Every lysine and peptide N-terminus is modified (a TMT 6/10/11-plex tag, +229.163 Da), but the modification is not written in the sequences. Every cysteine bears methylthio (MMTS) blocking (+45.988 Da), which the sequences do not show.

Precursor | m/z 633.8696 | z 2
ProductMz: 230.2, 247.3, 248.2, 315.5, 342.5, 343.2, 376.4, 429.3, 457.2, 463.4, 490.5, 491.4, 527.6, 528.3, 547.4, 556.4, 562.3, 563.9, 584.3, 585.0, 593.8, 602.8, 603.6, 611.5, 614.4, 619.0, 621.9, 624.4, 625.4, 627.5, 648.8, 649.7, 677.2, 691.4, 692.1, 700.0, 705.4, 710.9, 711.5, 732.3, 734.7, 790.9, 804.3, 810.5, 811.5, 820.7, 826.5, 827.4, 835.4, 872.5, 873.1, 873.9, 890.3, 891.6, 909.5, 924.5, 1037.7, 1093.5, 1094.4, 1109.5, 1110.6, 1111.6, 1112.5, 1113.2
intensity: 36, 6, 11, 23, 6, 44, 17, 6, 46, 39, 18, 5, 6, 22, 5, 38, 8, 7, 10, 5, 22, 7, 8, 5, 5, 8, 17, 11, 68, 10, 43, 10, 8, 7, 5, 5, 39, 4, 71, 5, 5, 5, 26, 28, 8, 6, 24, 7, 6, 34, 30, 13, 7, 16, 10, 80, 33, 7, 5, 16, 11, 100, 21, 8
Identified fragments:
* 376.4 = y1
* 463.4 = y2
* 562.3 = y3
* 711.5 = y4
* 810.5 = y5
* 924.5 = y6
* 343.2 = b1
* 457.2 = b2
* 556.4 = b3
* 705.4 = b4
* 804.3 = b5
* 891.6 = b6
* 315.5 = a1
* 429.3 = a2
* 528.3 = a3
* 811.5 = y5 isotope
Proposed peptide: LNVCVSK (secure, 99%)
Mods: only the fixed ones; Formula: C49[13C]8H101N11[15N]2O14S2; Theoretical neutral mass: 1265.7241 Da; Mass error: +0.4 ppm; Cleavages seen: 6 of 6; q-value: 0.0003

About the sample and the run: The sample was taken from Homo sapiens. Proteolysis: trypsin. Instrument: Orbitrap Fusion (fragmentation by CID). Expect fragment mass errors of up to 0.5 m/z.